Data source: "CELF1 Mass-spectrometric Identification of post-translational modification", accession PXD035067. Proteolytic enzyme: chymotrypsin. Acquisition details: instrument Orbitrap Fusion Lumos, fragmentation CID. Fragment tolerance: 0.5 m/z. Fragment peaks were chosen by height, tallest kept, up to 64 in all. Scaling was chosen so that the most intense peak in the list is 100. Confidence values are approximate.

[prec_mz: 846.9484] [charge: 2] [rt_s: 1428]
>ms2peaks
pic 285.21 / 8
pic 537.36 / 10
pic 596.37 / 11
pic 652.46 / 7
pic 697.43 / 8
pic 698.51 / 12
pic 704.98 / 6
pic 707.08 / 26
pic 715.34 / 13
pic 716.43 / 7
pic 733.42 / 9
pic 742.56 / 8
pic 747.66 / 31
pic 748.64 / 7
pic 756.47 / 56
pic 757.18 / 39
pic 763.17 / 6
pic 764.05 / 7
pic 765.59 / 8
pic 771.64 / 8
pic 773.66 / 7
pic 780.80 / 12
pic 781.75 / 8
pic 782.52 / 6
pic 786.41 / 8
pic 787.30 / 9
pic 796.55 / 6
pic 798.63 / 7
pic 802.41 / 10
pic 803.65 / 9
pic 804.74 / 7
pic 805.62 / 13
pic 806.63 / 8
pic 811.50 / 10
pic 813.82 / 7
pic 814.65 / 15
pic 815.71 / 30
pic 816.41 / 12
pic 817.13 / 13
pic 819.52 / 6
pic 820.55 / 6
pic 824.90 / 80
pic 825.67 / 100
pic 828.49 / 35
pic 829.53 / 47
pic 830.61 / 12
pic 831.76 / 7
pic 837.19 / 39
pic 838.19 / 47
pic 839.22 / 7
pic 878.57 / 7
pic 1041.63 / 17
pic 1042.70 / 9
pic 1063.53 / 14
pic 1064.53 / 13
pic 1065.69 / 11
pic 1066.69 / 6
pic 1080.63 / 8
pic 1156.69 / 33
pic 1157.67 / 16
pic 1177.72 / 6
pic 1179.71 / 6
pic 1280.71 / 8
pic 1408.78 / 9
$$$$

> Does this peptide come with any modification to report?
No reportable modification.

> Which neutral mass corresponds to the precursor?
With 1.00728 as the proton mass, (m/z − 1.00728) × 2 = 1691.882 Da.

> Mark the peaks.
y4 537.36; y5 +D 652.46; y6 +I 765.59; y7 +L 878.57; y9 +SD 1080.63; y10 +V 1179.71; y11 +T 1280.71; y12 +K 1408.78; y12^2 704.98; y13^2 +H 773.66; b2 +FH 285.21; b7 815.71; b9 +LI 1041.63; b10 +D 1156.69; b12^2 +QK 707.08; b13^2 +V 756.47; y9-NH3 1063.53; b5-NH3 596.37; b7-NH3 798.63; precursor-H2O^2 838.19; b9 iso1 1042.70; b10 iso1 1157.67

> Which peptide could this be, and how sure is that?
* FHKTVSDLIDQKVY (0.99)

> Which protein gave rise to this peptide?
Eukaryotic translation initiation factor 3 subunit L (EIF3L, Q9Y262), residues 59 to 72.